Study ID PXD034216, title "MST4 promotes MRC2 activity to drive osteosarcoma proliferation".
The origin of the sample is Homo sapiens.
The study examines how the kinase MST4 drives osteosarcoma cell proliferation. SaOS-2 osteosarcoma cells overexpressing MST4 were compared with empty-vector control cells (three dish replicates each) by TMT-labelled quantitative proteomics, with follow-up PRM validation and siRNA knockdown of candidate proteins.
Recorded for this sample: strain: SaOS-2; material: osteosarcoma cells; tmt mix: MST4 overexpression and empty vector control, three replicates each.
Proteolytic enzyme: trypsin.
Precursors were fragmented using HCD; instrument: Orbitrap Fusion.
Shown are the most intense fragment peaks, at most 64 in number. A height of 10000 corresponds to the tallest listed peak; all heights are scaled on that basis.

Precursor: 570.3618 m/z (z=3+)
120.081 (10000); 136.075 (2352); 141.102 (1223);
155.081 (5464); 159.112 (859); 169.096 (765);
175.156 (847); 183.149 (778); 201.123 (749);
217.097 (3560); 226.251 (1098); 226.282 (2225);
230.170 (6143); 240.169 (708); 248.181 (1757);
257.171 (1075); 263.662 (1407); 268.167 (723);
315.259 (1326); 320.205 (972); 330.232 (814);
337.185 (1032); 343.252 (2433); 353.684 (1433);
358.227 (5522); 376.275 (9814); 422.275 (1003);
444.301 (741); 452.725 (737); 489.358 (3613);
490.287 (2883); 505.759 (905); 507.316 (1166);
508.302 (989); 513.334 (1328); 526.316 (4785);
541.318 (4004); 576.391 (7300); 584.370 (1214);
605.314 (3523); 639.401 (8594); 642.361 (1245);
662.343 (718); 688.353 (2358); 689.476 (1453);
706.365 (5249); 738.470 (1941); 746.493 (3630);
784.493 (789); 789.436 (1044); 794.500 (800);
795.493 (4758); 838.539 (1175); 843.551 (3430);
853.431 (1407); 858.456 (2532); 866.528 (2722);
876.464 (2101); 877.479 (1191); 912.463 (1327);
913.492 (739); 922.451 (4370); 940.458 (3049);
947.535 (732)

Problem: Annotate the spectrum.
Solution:
ion	m/z
y1	376.28
y2	489.36
y3	576.39
y4	689.48
y5	746.49
y6	843.55
y6^2+	422.28
b1	358.23
b3	526.32
b4	639.40
b5	738.47
b6	795.49
b7	866.53
b3-H2O	508.30
a1	330.23
int PGL	268.17
tag ion	230.17

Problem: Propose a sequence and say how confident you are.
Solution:
1. [+229.1629]-QPALVGAPGLSIK[+229.1629] (confidence 99%)

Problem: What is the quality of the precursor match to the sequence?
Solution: Expected m/z 570.3624; deviation -1.0 ppm.